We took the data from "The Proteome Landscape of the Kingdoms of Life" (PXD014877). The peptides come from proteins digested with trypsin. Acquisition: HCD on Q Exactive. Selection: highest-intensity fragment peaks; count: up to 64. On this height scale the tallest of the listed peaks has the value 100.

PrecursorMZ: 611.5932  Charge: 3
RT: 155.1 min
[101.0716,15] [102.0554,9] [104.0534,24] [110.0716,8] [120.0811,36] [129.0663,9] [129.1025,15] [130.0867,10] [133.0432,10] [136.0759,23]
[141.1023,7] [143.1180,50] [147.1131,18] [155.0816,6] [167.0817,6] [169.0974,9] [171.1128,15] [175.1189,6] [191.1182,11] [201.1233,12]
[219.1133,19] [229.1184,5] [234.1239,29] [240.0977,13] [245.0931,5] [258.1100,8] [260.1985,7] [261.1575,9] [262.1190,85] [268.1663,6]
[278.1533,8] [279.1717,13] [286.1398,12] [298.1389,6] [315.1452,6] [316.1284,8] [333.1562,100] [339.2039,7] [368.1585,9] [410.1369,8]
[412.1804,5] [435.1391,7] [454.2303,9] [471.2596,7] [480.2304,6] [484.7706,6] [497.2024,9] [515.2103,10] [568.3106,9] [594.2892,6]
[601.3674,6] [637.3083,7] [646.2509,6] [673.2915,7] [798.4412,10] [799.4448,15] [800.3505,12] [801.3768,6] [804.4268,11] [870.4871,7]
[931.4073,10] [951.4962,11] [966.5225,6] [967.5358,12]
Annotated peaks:
- 147.1131: y1 +K
- 278.1533: y2 +M
- 637.3083: y5 +DMI
- 931.4073: y7 +MY
- 258.1100: b2 +EQ
- 515.2103: b4 +QE
- 646.2509: b5 +M
- 129.1025: y1-H2O
- 130.0867: y1-NH3
- 240.0977: b2-H2O
- 368.1585: b3-H2O
- 497.2024: b4-H2O
- 102.0554: a1
- 101.0716: immonium Q
- 104.0534: immonium M
- 136.0759: immonium Y
Candidates, best first:
1) EQQEMQQMYDMIMK 0.99
Modifications: none
Formula: C75H121N19O26S4
Monoisotopic mass: 1831.7613 Da
Error: -1.9 ppm
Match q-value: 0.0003
Taxon: Gallus gallus
Order taken from the database: E1-Q2, Q3-E4, M8-Y9, D10-I12